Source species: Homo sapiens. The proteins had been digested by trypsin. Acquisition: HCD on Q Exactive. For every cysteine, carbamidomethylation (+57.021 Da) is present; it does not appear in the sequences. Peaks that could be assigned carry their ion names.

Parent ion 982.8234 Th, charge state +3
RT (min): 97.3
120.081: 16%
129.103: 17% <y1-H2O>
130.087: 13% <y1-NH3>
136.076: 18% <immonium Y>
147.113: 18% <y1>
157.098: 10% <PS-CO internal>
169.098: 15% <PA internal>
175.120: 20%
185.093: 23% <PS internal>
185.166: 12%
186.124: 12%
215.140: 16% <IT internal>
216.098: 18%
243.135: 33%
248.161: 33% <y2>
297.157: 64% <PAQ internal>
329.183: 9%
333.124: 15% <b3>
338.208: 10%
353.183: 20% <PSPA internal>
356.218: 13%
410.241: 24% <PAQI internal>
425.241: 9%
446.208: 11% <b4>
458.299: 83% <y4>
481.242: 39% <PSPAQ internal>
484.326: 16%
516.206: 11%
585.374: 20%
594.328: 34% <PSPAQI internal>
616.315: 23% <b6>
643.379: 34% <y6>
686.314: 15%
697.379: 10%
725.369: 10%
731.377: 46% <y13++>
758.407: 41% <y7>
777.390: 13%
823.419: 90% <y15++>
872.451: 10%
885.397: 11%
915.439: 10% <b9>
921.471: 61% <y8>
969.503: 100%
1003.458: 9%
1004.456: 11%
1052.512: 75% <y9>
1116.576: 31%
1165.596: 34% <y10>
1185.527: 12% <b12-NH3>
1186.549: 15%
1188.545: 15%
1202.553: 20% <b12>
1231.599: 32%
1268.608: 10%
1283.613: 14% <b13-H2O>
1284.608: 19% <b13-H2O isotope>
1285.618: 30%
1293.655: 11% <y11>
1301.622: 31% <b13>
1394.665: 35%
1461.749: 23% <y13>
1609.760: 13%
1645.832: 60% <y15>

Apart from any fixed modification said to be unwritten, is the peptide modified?
Yes. Modification(s): oxidation on M1 and deamidation on N22.

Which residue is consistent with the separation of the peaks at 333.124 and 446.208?
Between the peaks lies a gap of 113.084, matching leucine or isoleucine (L/I), for which the residue mass is 113.084.

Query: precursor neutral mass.
In daltons, 2945.448, from (m/z − 1.00728) × 3.

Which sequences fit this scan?
M[+15.9949]GQLGLGNQTDAVPSPAQIMYN[+0.9840]GQPITK (firm, 99%)

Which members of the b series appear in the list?
b3, b4, b6, b9, b12 and b13.